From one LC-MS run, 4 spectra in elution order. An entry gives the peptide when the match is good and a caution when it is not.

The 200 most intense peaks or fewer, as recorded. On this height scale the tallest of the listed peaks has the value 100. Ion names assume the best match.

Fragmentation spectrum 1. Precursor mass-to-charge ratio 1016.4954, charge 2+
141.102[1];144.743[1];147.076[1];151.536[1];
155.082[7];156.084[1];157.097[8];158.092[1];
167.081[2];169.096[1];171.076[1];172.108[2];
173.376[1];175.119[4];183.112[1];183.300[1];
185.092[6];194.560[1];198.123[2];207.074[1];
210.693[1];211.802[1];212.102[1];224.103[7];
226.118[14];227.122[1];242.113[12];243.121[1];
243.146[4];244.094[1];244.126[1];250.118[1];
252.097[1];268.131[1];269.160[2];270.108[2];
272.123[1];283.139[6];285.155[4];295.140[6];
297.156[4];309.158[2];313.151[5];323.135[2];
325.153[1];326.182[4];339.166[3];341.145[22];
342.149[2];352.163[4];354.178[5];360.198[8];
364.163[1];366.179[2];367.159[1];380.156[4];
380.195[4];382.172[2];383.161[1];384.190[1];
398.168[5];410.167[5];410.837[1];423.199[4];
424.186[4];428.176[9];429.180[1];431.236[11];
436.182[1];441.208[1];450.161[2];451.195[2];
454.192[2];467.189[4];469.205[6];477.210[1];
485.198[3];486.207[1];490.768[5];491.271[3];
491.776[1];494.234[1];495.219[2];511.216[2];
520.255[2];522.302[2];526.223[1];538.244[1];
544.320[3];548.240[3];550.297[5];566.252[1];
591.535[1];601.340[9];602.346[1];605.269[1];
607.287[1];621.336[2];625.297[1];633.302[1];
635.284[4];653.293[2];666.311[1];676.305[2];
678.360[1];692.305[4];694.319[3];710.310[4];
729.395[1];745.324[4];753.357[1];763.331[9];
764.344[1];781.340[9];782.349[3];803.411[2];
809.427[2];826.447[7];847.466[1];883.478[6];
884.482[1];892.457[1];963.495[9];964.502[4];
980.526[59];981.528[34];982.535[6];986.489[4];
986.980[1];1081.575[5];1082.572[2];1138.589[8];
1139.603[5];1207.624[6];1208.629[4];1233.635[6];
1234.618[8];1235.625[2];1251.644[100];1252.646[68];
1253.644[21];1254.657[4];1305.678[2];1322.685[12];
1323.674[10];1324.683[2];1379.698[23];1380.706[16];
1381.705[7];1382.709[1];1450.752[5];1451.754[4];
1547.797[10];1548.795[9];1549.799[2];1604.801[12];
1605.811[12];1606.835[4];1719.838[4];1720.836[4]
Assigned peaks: 175.119 = y1 +R | 360.198 = y3 +GQ | 1251.644 = y13 | 1322.685 = y14 +A | 1379.698 = y15 +G | 1450.752 = y16 +A | 1547.797 = y17 +P | 1604.801 = y18 +G | 1719.838 = y19 +D | 185.092 = b2 +SP | 242.113 = b3 +G | 313.151 = b4 +A | 428.176 = b5 +D | 485.198 = b6 +G | 653.293 = b8 +PA | 710.310 = b9 +G | 781.340 = b10 +A | 158.092 = y1-NH3 | 1233.635 = y13-H2O | 1234.618 = y13-NH3 | 167.081 = b2-H2O | 224.103 = b3-H2O | 295.140 = b4-H2O | 410.167 = b5-H2O | 467.189 = b6-H2O | 635.284 = b8-H2O | 692.305 = b9-H2O | 763.331 = b10-H2O | 157.097 = a2 | 285.155 = a4 | 625.297 = a8 | 753.357 = a10 | 141.102 = int. PA-CO | 155.082 = int. PG | 169.096 = int. PA | 198.123 = int. PQ-CO | 226.118 = int. PQ | 244.094 = int. GAD | 270.108 = int. DGP | 283.139 = int. GPQ | 297.156 = int. PAGA | 341.145 = int. PGAD | 380.195 = int. PGPQ | 398.168 = int. PGADG | 495.219 = int. PGADGP | 550.297 = int. PGPQGI | 156.084 = int. PG iso1 | 227.122 = int. PQ iso1 | 342.149 = int. PGAD iso1 | 429.180 = b5 iso1 | 782.349 = b10 iso1 | 1235.625 = y13-NH3 iso1 | 1252.646 = y13 iso1 | 1253.644 = y13 iso2 | 1254.657 = y13 iso3 | 1380.706 = y15 iso1 | 1381.705 = y15 iso2 | 1382.709 = y15 iso3 | 1451.754 = y16 iso1 | 1548.795 = y17 iso1 | 1549.799 = y17 iso2 | 1605.811 = y18 iso1 | 1720.836 = y19 iso1
Suggested sequence: SPGADGPAGAPGTPGPQGISGQR (very strong, 99%)
Modified residues: none
Backbone bonds with an ion: 11 of 22
Precursor neutral mass: 2030.976 Da
Cleavage: one end was not made by the enzyme
Order not shown by the fragments: S1-P2, P11-S20, G21-Q22

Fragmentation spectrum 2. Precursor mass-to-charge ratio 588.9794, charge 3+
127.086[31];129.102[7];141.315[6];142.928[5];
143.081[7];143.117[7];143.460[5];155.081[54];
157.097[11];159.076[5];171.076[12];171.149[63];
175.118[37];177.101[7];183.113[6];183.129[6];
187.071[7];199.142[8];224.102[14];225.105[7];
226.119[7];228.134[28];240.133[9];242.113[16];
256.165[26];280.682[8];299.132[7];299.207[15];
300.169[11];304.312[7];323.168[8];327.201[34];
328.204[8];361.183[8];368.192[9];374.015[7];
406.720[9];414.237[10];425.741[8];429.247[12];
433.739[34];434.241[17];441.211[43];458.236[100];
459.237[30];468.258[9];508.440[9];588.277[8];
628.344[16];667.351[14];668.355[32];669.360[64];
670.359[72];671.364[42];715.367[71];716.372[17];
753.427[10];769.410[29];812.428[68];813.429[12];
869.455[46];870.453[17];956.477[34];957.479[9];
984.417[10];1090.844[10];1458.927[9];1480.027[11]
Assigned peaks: 175.118 = y1 +R | 361.183 = y3 +GE | 458.236 = y4 +P | 628.344 = y6 +GL | 715.367 = y7 +S | 812.428 = y8 +P | 406.720 = y8(2+) | 869.455 = y9 +G | 956.477 = y10 +S | 199.142 = b2 +VV | 256.165 = b3 +G | 327.201 = b4 +A | 441.211 = y4-NH3 | 171.149 = a2 | 299.207 = a4 | 127.086 = int. GP-CO | 129.102 = int. VG-CO | 155.081 = int. GP | 157.097 = int. VG | 159.076 = int. GT | 187.071 = int. GE | 224.102 = int. GPS-H2O | 226.119 = int. AGP | 228.134 = int. VGA | 242.113 = int. GPS | 299.132 = int. GPSG | 328.204 = b4 iso1 | 459.237 = y4 iso1 | 716.372 = y7 iso1 | 813.429 = y8 iso1 | 870.453 = y9 iso1 | 957.479 = y10 iso1
Suggested sequence: VVGAVGTAGPSGPSGLPGER (very strong, 99%)
Modified residues: none
Backbone bonds with an ion: 11 of 19
Precursor neutral mass: 1763.916 Da
Cleavage: one end was not made by the enzyme
Order not shown by the fragments: V5-P10, G15-L16, G18-E19

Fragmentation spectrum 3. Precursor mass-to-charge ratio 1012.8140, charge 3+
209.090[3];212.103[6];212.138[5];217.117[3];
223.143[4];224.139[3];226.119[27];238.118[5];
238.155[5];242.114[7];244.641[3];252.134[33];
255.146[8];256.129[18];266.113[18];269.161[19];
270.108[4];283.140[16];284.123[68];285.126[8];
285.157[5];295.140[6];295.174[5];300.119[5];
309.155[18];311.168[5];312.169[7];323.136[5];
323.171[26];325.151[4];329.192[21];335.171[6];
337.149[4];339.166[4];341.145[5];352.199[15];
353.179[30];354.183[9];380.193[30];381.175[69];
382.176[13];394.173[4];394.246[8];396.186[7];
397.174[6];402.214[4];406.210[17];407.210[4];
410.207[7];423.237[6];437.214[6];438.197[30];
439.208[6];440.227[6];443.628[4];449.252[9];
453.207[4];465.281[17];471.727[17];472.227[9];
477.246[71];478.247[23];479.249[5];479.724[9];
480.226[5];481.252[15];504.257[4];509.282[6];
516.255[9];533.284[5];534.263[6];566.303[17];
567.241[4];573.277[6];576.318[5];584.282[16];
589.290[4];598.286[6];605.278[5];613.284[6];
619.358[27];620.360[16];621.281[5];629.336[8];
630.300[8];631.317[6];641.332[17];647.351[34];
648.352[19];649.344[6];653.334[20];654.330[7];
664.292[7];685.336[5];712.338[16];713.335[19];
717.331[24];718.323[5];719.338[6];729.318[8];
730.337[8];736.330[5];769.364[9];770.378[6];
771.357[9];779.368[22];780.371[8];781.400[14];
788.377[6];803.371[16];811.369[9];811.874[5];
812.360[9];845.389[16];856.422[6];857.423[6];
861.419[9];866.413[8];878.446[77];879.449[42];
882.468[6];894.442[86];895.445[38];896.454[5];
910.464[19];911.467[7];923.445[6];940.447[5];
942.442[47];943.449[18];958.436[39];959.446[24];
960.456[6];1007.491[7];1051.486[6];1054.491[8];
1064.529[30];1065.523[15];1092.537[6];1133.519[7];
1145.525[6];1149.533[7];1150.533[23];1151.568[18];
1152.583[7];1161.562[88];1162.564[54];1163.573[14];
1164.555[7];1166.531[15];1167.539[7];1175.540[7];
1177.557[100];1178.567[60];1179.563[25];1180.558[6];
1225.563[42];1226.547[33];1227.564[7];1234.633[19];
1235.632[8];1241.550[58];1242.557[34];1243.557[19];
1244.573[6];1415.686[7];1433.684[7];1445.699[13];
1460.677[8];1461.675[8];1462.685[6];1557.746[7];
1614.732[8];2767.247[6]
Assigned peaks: 329.192 = y3 +GPR | 573.277 = y5 +P(+15.99)M | 630.300 = y6 +G | 717.331 = y7 +S | 788.377 = y8 +A | 845.389 = y9 +G | 942.442 = y10 +P | 471.727 = y10(2+) | 1241.550 = y13 +P(+15.99)GE | 621.281 = y13(2+) | 811.369 = y17(2+) | 576.318 = b7 | 647.351 = b8 +A | 1415.686 = b16 | 255.146 = y2-NH3 | 312.169 = y3-NH3 | 629.336 = b8-H2O | 619.358 = a8 | 472.227 = y10(2+) iso1 | 620.360 = a8 iso1 | 648.352 = b8 iso1 | 811.874 = y17(2+) iso1 | 943.449 = y10 iso1 | 1242.557 = y13 iso1 | 1243.557 = y13 iso2
Suggested sequence: GLPGPPGAPGPQGFQGPPGEP(+15.99)GEPGASGP(+15.99)MGPR (very weak, 5%); or GLPGPPGAPGPQGFQGPPGEP(+15.99)GEPGASGPM(+15.99)GPR (very weak, 5%); or GLPGPPGAPGPQGFQGPP(+15.99)GEPGEPGASGP(+15.99)MGPR (very weak, 5%); or GLPGPPGAPGPQGFQGPPGEPGEP(+15.99)GASGP(+15.99)MGPR (very weak, 5%)
Precursor neutral mass: 3035.420 Da

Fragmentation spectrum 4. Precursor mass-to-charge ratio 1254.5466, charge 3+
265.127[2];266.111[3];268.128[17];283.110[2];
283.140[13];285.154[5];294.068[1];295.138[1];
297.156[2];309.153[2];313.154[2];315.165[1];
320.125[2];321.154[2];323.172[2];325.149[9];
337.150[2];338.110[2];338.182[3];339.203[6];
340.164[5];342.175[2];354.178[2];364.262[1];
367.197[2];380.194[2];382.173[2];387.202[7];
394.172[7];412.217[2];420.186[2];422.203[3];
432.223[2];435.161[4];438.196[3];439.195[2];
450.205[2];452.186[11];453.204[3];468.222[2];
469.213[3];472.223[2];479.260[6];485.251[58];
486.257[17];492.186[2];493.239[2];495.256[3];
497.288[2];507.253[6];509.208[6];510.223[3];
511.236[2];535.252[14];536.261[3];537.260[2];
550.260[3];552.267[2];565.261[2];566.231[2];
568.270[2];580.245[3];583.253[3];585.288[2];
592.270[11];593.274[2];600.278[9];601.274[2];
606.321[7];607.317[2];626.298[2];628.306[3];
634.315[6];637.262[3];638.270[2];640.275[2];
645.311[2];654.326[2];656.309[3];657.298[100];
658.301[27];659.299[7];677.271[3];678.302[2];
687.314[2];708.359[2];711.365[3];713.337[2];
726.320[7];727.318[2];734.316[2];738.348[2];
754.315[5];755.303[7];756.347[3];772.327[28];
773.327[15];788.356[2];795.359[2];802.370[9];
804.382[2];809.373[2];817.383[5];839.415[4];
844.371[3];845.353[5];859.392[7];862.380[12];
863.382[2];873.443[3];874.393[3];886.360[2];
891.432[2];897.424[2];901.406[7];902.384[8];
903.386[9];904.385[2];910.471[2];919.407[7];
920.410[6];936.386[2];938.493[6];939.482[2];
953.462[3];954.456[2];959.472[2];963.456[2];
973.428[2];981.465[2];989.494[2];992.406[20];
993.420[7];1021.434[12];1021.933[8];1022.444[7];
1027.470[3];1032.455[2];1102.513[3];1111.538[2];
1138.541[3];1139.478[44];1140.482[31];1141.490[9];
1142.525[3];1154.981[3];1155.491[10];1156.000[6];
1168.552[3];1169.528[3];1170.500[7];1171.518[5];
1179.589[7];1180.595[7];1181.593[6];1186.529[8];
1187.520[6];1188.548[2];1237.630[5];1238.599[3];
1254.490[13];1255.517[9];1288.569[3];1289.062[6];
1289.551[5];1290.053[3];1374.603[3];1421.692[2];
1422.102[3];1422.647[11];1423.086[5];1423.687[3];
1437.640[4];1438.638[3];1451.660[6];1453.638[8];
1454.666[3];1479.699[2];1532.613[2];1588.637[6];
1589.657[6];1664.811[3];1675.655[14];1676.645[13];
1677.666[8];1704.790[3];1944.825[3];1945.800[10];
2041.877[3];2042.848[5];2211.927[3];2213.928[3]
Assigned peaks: 338.182 = y2 +YR | 485.251 = y3 +F | 600.278 = y4 +D | 657.298 = y5 +G | 772.327 = y6 +D | 992.406 = y8 +GY | 1139.478 = y9 +F | 1588.637 = y14 | 1675.655 = y15 +S | 1944.825 = y18 +P(+15.99)GV | 2041.877 = y19 +P | 1021.434 = y19(2+) | 2211.927 = y21 +P(+15.99)G | 1154.981 = y22(2+) +P | 1288.569 = y25(2+) +P(+15.99)PG | 1422.102 = y28(2+) +PP(+15.99)G | 678.302 = b7 | 862.380 = b9 +P(+15.99)A | 919.407 = b10 +G | 565.261 = b12(2+) +PP(+15.99) | 1186.529 = b13 +G | 1453.638 = b16 +P(+15.99)PG | 321.154 = y2-NH3 | 468.222 = y3-NH3 | 583.253 = y4-NH3 | 640.275 = y5-NH3 | 754.315 = y6-H2O | 755.303 = y6-NH3 | 844.371 = b9-H2O | 845.353 = b9-NH3 | 901.406 = b10-H2O | 902.384 = b10-NH3 | 268.128 = int. GPP(+15.99) | 320.125 = int. DFG | 325.149 = int. GPP(+15.99)G | 367.197 = int. PP(+15.99)GV | 422.203 = int. PGPP(+15.99)G | 438.196 = int. P(+15.99)GP(+15.99)PG | 535.252 = int. PP(+15.99)GP(+15.99)PG | 439.195 = int. P(+15.99)GP(+15.99)PG iso1 | 486.257 = y3 iso1 | 536.261 = int. PP(+15.99)GP(+15.99)PG iso1 | 537.260 = int. PP(+15.99)GP(+15.99)PG iso2 | 658.301 = y5 iso1 | 659.299 = y5 iso2 | 773.327 = y6 iso1 | 863.382 = b9 iso1 | 920.410 = b10 iso1 | 1021.933 = y19(2+) iso1 | 1140.482 = y9 iso1 | 1141.490 = y9 iso2 | 1289.062 = y25(2+) iso1 | 1676.645 = y15 iso1
Suggested sequence: GP(+15.99)QGHQGP(+15.99)AGPP(+15.99)GP(+15.99)PGPP(+15.99)GPP(+15.99)GVSGGGYDFGYDGDFYR (very weak, 15%); or GP(+15.99)QGHQGP(+15.99)AGP(+15.99)PGPP(+15.99)GPP(+15.99)GPP(+15.99)GVSGGGYDFGYDGDFYR (very weak, 15%)
Precursor neutral mass: 3760.618 Da

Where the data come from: The study examines how intrinsic aging and photoaging change the proteomic composition of the human dermal extracellular matrix. Skin from six donors in two groups (likely young and aged) was sampled at the hip, the inner arm (sun-protected) and the forearm (sun-exposed). Each sample was split into sequential cellular, soluble ECM and insoluble ECM fractions, which were analysed separately. Experimental condition: organism: Homo sapiens; material: skin, forearm (sun-exposed); extract: insoluble ECM fraction (CNBr digest). Enzyme: trypsin. Fragmentation by HCD; spectra measured on LTQ Orbitrap Velos.